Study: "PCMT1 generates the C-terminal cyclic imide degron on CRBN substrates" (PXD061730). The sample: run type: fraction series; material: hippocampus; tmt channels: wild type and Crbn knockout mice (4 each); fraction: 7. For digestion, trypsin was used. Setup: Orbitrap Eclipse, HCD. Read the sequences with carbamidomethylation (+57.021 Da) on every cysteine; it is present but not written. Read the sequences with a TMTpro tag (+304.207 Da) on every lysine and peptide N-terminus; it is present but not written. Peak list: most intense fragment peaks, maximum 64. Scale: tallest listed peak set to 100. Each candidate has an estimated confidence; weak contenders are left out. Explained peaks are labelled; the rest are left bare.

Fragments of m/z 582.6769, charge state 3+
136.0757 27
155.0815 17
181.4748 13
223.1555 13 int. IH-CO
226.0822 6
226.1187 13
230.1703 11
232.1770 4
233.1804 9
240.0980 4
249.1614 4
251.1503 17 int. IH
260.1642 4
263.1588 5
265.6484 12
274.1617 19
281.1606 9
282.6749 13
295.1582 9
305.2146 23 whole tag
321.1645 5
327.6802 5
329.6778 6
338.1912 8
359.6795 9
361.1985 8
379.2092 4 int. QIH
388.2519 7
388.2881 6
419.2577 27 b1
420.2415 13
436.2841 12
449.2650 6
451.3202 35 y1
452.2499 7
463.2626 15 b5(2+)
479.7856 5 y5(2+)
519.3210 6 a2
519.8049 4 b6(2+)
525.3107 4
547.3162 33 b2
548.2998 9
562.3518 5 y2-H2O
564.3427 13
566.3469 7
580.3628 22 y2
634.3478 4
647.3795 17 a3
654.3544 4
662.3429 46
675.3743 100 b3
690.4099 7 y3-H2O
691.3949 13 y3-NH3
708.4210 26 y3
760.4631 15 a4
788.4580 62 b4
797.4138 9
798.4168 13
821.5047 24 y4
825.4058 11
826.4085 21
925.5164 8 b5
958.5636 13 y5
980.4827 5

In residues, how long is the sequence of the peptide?
Number of residues: 9.

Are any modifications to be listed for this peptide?
No reportable modification.

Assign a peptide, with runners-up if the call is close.
NQQIHLQEK, probability 99%

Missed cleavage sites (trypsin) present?
Zero missed sites.

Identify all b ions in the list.
b1, b2, b3, b4, b5 and b6.

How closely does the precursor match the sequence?
A theoretical m/z of 582.6766 puts the error at +0.4 ppm.

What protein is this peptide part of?
Microtubule-associated tumor suppressor candidate 2 homolog (Mtus2, Q3UHD3, Mus musculus), residues 1234 to 1242.